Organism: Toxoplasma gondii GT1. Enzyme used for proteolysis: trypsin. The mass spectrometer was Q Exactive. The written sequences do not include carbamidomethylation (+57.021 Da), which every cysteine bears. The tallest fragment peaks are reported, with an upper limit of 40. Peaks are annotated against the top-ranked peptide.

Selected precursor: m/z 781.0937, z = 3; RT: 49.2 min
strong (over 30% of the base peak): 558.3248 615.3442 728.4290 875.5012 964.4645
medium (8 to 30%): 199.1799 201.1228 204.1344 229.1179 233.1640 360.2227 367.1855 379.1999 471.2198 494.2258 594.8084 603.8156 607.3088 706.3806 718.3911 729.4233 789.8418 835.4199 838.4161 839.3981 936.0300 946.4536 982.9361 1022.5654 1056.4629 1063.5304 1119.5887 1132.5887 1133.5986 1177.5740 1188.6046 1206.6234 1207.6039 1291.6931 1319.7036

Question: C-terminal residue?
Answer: Lysine [K].

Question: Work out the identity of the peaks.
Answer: 204.1344 = y2 +GK | 360.2227 = y4 +GV | 558.3248 = y6 +PT | 615.3442 = y7 +G | 728.4290 = y8 +L | 875.5012 = y9 +F | 1022.5654 = y10 +F | 936.0300 = y18++ | 471.2198 = b5 | 838.4161 = b8 +PNR | 1119.5887 = b11 +PIA | 1206.6234 = b12 +S | 603.8156 = b12++ | 1319.7036 = b13 +L | 1188.6046 = b12-H2O | 594.8084 = b12-H2O++ | 201.1228 = int SL

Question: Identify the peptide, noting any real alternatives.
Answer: AGLNDPNRPIASLFFLGPTGVGK 0.99

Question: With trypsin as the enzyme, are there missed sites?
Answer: Count: 0.

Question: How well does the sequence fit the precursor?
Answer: The theoretical m/z is 781.0936, which gives an error of +0.1 ppm.

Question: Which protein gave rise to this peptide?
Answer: Putative ClpB (TGGT1_275690, S7UMM6), residues 747 to 769.

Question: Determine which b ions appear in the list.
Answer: b5, b8, b11, b12 and b13.